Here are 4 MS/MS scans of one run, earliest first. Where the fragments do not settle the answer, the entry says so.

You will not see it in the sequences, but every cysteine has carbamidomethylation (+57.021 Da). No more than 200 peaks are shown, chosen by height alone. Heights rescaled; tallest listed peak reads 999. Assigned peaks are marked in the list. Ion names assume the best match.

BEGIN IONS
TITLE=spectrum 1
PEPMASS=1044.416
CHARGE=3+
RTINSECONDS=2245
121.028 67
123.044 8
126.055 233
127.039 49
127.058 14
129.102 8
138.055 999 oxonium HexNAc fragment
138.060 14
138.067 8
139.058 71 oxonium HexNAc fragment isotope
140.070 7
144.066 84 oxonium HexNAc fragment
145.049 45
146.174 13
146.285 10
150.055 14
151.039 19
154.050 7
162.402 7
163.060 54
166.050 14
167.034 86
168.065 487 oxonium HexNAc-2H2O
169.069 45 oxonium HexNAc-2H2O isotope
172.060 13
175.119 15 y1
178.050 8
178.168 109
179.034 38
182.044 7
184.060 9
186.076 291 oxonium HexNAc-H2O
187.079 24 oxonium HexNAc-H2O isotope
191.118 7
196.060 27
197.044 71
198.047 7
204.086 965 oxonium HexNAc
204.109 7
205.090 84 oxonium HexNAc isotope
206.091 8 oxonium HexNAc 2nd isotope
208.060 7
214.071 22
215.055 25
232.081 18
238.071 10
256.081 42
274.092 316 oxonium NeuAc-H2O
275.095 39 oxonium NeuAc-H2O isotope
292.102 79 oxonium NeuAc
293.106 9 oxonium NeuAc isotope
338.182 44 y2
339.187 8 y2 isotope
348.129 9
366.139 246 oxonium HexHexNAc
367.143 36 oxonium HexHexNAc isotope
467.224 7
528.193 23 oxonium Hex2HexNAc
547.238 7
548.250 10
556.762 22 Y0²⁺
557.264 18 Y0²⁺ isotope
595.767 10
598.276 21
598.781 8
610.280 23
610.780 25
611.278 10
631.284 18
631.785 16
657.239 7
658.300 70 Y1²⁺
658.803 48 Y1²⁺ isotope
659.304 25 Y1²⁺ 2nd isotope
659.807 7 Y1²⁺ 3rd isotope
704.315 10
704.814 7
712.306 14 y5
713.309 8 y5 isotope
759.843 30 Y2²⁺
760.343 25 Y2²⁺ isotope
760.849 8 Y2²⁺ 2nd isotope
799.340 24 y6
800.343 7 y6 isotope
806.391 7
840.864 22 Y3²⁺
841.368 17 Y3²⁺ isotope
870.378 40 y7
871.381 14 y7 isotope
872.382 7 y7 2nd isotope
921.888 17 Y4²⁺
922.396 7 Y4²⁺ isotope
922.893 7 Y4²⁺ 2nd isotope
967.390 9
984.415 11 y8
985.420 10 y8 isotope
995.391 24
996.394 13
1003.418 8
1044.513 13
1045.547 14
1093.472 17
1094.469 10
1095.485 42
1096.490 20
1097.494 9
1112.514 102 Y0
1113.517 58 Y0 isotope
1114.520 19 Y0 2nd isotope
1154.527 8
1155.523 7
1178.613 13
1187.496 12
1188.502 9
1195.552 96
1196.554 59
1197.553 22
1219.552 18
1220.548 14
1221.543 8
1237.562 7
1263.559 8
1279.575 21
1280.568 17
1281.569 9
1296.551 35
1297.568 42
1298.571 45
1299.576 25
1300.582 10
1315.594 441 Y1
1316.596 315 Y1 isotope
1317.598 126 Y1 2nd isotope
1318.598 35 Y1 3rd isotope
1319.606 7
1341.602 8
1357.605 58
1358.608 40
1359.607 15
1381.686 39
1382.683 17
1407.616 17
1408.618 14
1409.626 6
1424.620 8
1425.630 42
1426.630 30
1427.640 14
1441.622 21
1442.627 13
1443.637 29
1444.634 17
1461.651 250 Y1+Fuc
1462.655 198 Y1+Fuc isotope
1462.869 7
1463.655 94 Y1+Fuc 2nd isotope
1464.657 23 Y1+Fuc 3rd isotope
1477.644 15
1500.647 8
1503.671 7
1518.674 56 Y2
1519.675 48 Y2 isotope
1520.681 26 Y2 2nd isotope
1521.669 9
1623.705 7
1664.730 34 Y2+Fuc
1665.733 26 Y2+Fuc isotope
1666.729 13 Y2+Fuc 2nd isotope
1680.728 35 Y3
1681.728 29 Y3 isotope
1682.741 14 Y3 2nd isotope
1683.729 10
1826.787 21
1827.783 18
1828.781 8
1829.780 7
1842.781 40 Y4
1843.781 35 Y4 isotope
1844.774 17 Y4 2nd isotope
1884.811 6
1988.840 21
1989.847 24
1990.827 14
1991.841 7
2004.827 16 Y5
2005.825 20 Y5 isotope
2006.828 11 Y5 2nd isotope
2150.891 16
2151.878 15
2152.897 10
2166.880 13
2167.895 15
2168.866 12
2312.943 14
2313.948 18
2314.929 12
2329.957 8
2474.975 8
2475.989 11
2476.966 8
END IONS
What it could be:
1. KN[+2018.7084]ASNMEYR [90%]
Monoisotopic mass: 3130.2164 Da

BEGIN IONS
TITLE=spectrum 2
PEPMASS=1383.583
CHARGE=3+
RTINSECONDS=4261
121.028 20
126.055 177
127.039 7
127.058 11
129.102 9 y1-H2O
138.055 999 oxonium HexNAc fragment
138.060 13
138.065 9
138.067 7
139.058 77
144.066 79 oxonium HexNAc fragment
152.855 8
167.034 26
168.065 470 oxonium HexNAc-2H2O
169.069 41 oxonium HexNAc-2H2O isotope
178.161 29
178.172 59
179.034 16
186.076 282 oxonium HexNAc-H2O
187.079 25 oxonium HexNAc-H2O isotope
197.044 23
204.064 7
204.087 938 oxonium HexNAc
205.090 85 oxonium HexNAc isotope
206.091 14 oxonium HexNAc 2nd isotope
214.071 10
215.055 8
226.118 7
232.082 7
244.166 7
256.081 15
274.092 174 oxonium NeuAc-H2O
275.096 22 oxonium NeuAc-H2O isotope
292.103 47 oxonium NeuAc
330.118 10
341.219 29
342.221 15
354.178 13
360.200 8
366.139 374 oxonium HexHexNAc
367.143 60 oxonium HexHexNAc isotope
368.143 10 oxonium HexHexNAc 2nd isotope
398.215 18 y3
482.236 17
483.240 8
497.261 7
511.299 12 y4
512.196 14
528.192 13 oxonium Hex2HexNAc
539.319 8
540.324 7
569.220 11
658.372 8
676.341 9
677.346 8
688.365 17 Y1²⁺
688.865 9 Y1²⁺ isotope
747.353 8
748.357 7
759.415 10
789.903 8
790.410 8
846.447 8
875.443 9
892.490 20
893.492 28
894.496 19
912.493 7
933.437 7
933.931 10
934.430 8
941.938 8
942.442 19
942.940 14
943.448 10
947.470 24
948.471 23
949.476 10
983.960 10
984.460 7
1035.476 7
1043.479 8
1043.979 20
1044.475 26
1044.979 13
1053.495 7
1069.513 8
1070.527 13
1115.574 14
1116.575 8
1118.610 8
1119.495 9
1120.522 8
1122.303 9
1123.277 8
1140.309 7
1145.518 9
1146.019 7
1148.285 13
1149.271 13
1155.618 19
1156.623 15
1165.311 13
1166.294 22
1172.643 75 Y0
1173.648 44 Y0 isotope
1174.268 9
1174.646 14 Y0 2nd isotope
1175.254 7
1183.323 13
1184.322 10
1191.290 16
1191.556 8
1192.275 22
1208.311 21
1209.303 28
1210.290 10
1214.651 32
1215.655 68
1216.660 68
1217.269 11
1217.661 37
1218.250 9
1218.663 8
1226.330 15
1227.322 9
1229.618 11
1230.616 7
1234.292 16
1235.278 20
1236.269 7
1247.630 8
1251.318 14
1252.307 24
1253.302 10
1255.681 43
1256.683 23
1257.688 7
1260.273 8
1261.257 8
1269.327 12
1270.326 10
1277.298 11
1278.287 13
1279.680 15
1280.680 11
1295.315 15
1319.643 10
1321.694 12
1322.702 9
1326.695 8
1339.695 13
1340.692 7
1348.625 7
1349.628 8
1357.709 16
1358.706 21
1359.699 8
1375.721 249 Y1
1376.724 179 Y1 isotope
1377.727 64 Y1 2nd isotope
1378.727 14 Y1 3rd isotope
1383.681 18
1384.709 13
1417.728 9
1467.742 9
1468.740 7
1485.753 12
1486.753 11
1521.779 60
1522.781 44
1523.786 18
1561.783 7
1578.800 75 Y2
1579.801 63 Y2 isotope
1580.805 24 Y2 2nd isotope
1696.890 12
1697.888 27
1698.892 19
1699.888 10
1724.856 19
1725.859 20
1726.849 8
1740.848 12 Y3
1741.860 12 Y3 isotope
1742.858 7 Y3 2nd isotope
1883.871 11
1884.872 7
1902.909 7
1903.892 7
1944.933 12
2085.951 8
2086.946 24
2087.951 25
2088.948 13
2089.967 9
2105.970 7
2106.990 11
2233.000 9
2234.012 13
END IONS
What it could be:
1. LVNSTFLHNK, glycosylated (about 2976 Da of glycan, composition uncertain) [90%]

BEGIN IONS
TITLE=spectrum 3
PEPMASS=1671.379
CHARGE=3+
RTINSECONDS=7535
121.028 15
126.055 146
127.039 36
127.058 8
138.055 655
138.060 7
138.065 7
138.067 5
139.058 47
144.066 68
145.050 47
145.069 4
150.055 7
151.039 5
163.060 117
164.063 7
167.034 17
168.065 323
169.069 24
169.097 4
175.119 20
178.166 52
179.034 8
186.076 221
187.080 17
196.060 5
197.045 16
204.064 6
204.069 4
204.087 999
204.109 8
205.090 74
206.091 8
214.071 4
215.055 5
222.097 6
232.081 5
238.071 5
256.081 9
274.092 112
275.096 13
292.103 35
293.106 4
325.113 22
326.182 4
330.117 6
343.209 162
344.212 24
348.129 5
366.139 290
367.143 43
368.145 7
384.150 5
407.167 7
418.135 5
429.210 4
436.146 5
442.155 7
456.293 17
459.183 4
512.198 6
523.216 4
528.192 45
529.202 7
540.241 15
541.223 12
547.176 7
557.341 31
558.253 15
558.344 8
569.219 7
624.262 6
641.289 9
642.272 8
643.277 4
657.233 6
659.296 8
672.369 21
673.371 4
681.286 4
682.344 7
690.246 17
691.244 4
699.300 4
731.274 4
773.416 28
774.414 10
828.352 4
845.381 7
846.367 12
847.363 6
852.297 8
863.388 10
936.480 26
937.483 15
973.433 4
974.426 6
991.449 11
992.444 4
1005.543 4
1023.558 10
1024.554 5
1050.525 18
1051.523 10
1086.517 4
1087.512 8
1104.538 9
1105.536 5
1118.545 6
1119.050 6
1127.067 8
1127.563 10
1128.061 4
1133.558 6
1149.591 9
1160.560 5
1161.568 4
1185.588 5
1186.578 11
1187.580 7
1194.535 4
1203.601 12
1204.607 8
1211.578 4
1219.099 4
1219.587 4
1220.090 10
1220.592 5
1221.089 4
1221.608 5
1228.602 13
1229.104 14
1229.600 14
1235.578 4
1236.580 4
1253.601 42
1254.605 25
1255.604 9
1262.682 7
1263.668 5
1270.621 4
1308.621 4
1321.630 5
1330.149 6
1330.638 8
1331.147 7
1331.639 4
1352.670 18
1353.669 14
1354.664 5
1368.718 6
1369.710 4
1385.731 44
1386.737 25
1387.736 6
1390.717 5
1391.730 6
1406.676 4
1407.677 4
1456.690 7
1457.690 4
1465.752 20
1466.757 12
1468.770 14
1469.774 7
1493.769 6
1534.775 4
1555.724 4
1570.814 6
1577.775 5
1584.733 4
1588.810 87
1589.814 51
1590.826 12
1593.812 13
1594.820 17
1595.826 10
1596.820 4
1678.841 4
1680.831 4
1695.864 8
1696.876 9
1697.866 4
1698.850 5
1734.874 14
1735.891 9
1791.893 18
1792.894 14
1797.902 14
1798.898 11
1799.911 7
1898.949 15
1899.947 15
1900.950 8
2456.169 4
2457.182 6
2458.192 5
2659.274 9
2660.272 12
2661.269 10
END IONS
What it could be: no reliable match

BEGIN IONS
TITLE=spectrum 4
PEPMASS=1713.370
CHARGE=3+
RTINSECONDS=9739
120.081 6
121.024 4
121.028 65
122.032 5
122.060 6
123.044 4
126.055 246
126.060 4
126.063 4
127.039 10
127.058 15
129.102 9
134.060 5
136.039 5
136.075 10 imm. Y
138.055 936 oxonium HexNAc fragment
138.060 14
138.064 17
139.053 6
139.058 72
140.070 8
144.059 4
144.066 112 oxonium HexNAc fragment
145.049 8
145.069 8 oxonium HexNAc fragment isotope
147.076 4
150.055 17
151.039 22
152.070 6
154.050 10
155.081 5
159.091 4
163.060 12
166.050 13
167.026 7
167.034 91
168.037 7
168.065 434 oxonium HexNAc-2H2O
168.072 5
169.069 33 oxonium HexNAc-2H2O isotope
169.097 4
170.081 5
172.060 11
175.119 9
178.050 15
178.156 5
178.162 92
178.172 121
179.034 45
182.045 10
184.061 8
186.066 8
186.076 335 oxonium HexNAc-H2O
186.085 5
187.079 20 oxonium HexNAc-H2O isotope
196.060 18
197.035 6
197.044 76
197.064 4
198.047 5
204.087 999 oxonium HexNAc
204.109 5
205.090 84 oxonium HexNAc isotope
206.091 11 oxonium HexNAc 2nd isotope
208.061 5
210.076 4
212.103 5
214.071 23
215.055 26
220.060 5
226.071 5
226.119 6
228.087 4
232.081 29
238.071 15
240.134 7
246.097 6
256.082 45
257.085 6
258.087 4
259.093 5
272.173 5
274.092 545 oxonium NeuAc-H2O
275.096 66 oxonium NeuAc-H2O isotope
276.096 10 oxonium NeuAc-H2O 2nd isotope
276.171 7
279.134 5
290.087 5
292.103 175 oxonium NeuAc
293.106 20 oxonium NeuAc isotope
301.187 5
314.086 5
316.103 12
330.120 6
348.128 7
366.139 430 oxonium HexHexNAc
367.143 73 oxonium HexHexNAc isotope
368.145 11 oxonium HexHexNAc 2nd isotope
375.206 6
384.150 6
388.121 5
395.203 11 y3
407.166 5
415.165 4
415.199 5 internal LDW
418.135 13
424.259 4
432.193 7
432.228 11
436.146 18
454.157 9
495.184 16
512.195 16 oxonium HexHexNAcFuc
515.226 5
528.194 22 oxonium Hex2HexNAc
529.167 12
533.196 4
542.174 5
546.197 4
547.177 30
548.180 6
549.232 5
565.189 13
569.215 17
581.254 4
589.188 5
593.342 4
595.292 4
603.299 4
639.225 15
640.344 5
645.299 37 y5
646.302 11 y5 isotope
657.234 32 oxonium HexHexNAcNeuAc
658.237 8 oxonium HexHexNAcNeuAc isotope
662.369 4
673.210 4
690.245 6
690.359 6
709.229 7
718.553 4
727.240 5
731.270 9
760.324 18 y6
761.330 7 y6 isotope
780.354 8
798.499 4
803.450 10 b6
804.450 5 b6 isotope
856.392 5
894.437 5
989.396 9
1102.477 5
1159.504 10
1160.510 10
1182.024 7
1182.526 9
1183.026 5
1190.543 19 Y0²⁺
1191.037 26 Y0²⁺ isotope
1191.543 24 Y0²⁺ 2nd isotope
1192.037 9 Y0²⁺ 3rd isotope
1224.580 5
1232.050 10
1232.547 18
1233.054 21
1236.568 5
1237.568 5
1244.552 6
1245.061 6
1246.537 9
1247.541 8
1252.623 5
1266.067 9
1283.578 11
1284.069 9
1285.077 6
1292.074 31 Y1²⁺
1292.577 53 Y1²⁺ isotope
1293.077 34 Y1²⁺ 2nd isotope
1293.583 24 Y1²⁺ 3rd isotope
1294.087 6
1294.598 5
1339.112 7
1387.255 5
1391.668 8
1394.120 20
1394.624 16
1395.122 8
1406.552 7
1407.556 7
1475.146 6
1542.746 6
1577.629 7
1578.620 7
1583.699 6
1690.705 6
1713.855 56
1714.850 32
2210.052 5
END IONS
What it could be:
1. FKLDWLGN[+2756.9891]CSGLNDDSYGYR as its M+1 isotope [90%]
Monoisotopic mass: 5136.0481 Da
Source protein: Sodium/potassium-transporting ATPase subunit beta-1 (Atp1b1, P14094)
Taxon: Mus musculus

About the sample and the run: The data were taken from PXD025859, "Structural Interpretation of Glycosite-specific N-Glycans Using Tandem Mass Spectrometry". Recorded for this sample: organism: Mus musculus; material: brain; treatment: untreated; extract: C18 desalting, MAX then HILIC glycopeptide enrichment. The proteins had been digested by trypsin. The peptide ions were fragmented by HCD; the mass spectrometer was Orbitrap Fusion Lumos.